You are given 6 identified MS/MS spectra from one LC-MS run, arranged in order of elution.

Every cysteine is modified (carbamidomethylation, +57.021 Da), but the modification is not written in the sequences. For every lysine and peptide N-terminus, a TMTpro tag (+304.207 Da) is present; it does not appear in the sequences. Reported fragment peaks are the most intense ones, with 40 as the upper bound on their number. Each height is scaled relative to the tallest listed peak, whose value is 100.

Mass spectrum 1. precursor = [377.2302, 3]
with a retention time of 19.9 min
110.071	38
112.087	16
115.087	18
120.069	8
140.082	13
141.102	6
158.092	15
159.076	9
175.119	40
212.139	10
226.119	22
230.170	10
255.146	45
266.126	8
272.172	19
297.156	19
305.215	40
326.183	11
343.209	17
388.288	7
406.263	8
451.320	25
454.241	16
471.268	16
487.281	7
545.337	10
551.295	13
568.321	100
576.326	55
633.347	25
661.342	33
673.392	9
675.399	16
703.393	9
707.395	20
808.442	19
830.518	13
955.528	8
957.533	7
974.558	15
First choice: TRPQAPR
Estimated confidence: confident, 99%
Could also be: -
Modifications: only the fixed ones; Bonds covered: 6 of 6; Protein's organism: Mus musculus
Fragment matches:
110.071	38 unknown
112.087	16 imm(R-NH3)
115.087	18 unknown
120.069	8 unknown
140.082	13 unknown
141.102	6 unknown
158.092	15 y1-NH3
159.076	9 unknown
175.119	40 y1
212.139	10 unknown
226.119	22 int PQ
230.170	10 unknown
255.146	45 y2-NH3
266.126	8 unknown
272.172	19 y2
297.156	19 int PQA
305.215	40 intact tag
326.183	11 y3-NH3
343.209	17 y3
388.288	7 unknown
406.263	8 b1
451.320	25 unknown
454.241	16 y4-NH3
471.268	16 y4
487.281	7 unknown
545.337	10 b2-NH3
551.295	13 y5-NH3
568.321	100 y5
576.326	55 unknown
633.347	25 unknown
661.342	33 unknown
673.392	9 unknown
675.399	16 unknown
703.393	9 unknown
707.395	20 y6-NH3
808.442	19 unknown
830.518	13 unknown
955.528	8 unknown
957.533	7 unknown
974.558	15 unknown

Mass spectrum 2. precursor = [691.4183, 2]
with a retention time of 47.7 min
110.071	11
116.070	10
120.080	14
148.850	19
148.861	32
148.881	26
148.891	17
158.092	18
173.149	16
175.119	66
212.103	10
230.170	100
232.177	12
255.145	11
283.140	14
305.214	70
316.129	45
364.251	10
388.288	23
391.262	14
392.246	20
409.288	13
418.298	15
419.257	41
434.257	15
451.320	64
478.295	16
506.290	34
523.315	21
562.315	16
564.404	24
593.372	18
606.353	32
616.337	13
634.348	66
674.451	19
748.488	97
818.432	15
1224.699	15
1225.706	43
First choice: NSQPSLK
Estimated confidence: confident, 99%
Could also be: -
Modifications: only the fixed ones; Bonds covered: 5 of 6; Protein's organism: Mus musculus
Fragment matches:
110.071	11 unknown
116.070	10 unknown
120.080	14 unknown
148.850	19 unknown
148.861	32 unknown
148.881	26 unknown
148.891	17 unknown
158.092	18 unknown
173.149	16 unknown
175.119	66 unknown
212.103	10 unknown
230.170	100 unknown
232.177	12 unknown
255.145	11 unknown
283.140	14 unknown
305.214	70 intact tag
316.129	45 unknown
364.251	10 unknown
388.288	23 unknown
391.262	14 a1
392.246	20 unknown
409.288	13 unknown
418.298	15 unknown
419.257	41 b1
434.257	15 unknown
451.320	64 y1
478.295	16 a2
506.290	34 b2
523.315	21 unknown
562.315	16 unknown
564.404	24 y2
593.372	18 unknown
606.353	32 a3
616.337	13 b3-H2O
634.348	66 b3
674.451	19 unknown
748.488	97 y4
818.432	15 b5
1224.699	15 unknown
1225.706	43 unknown

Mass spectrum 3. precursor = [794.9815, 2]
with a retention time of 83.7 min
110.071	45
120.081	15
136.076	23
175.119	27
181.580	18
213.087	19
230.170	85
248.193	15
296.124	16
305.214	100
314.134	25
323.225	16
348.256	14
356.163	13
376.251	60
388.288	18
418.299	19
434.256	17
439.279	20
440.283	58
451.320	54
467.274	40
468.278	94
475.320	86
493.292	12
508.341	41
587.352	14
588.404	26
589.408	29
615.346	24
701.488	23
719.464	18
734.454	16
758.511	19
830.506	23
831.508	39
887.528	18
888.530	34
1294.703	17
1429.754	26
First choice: STLLFSQGK
Estimated confidence: probable, 90%
Could also be: -
Modifications: only the fixed ones; Bonds covered: 4 of 8; Protein's organism: Mus musculus
Fragment matches:
110.071	45 unknown
120.081	15 imm(F)
136.076	23 unknown
175.119	27 unknown
181.580	18 unknown
213.087	19 unknown
230.170	85 unknown
248.193	15 unknown
296.124	16 unknown
305.214	100 intact tag
314.134	25 unknown
323.225	16 unknown
348.256	14 unknown
356.163	13 unknown
376.251	60 unknown
388.288	18 unknown
418.299	19 unknown
434.256	17 unknown
439.279	20 unknown
440.283	58 unknown
451.320	54 y1
467.274	40 unknown
468.278	94 unknown
475.320	86 unknown
493.292	12 b2
508.341	41 y2
587.352	14 unknown
588.404	26 unknown
589.408	29 unknown
615.346	24 unknown
701.488	23 unknown
719.464	18 b4
734.454	16 unknown
758.511	19 unknown
830.506	23 unknown
831.508	39 unknown
887.528	18 unknown
888.530	34 unknown
1294.703	17 unknown
1429.754	26 unknown

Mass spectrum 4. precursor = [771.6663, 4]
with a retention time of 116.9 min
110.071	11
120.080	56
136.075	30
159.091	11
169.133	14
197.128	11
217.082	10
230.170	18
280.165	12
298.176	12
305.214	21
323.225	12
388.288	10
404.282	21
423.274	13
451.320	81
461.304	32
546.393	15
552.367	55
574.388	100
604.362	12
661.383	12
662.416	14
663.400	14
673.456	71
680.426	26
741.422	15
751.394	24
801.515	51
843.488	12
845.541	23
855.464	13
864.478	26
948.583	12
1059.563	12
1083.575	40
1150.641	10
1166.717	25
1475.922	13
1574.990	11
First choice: VGLVQFSDTPVTEFSLDTYQTK
Estimated confidence: confident, 99%
Could also be: -
Modifications: only the fixed ones; Bonds covered: 12 of 21; Protein's organism: Mus musculus
Fragment matches:
110.071	11 unknown
120.080	56 imm(F)
136.075	30 imm(Y)
159.091	11 unknown
169.133	14 int PV-CO
197.128	11 int PV
217.082	10 int DT
230.170	18 unknown
280.165	12 int TPV-H2O
298.176	12 int TPV
305.214	21 intact tag
323.225	12 unknown
388.288	10 unknown
404.282	21 b1
423.274	13 unknown
451.320	81 y1
461.304	32 b2
546.393	15 a3
552.367	55 y2
574.388	100 b3
604.362	12 unknown
661.383	12 unknown
662.416	14 y3-H2O
663.400	14 y3-NH3
673.456	71 b4
680.426	26 y3
741.422	15 unknown
751.394	24 unknown
801.515	51 b5
843.488	12 y4
845.541	23 unknown
855.464	13 unknown
864.478	26 unknown
948.583	12 b6
1059.563	12 y6
1083.575	40 unknown
1150.641	10 b8
1166.717	25 unknown
1475.922	13 unknown
1574.990	11 unknown

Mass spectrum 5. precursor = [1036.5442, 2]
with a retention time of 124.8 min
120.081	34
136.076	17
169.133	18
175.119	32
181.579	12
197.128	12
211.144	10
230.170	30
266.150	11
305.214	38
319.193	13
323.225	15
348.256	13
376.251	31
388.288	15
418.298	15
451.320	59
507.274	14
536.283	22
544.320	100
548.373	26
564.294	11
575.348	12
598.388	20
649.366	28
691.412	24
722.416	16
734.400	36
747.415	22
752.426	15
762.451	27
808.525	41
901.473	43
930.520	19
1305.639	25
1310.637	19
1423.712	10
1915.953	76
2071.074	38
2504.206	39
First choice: ACLIFFDEIDAIGGAR
Estimated confidence: probable, 90%
Could also be: -
Modifications: only the fixed ones; Bonds covered: 7 of 15; Protein's organism: Mus musculus
Fragment matches:
120.081	34 imm(F)
136.076	17 unknown
169.133	18 unknown
175.119	32 y1
181.579	12 unknown
197.128	12 unknown
211.144	10 unknown
230.170	30 unknown
266.150	11 unknown
305.214	38 intact tag
319.193	13 unknown
323.225	15 unknown
348.256	13 a1
376.251	31 b1
388.288	15 unknown
418.298	15 unknown
451.320	59 unknown
507.274	14 unknown
536.283	22 b2
544.320	100 y6
548.373	26 unknown
564.294	11 unknown
575.348	12 unknown
598.388	20 unknown
649.366	28 b3
691.412	24 unknown
722.416	16 unknown
734.400	36 unknown
747.415	22 unknown
752.426	15 unknown
762.451	27 b4
808.525	41 unknown
901.473	43 y9
930.520	19 unknown
1305.639	25 unknown
1310.637	19 y12
1423.712	10 y13
1915.953	76 unknown
2071.074	38 unknown
2504.206	39 unknown

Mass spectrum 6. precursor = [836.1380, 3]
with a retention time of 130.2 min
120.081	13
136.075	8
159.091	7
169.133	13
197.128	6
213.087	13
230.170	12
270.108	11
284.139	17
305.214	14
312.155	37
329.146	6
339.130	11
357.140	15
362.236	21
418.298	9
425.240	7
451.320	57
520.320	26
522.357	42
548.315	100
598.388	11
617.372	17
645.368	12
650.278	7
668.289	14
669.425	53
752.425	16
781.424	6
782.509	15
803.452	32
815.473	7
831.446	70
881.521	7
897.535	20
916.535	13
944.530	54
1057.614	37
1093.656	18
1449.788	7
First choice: GWPWLLPDGSPVDIFAK
Estimated confidence: confident, 99%
Could also be: -
Modifications: only the fixed ones; Bonds covered: 12 of 16; Protein's organism: Mus musculus
Fragment matches:
120.081	13 imm(F)
136.075	8 unknown
159.091	7 imm(W)
169.133	13 int PV-CO
197.128	6 int PV
213.087	13 int PD
230.170	12 unknown
270.108	11 int PDG
284.139	17 int WP
305.214	14 intact tag
312.155	37 int PVD
329.146	6 unknown
339.130	11 unknown
357.140	15 int PDGS
362.236	21 b1
418.298	9 unknown
425.240	7 int PVDI
451.320	57 y1
520.320	26 a2
522.357	42 y2
548.315	100 b2
598.388	11 unknown
617.372	17 a3
645.368	12 b3
650.278	7 unknown
668.289	14 unknown
669.425	53 y3
752.425	16 unknown
781.424	6 unknown
782.509	15 y4
803.452	32 a4
815.473	7 unknown
831.446	70 b4
881.521	7 unknown
897.535	20 y5
916.535	13 a5
944.530	54 b5
1057.614	37 b6
1093.656	18 y7
1449.788	7 y11

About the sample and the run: Derived from Mus musculus. Recorded for this sample: material: chondrocytes; extract: total protein (unenriched); fraction: 08. The proteins underwent trypsin digestion. Spectra from Orbitrap Fusion Lumos.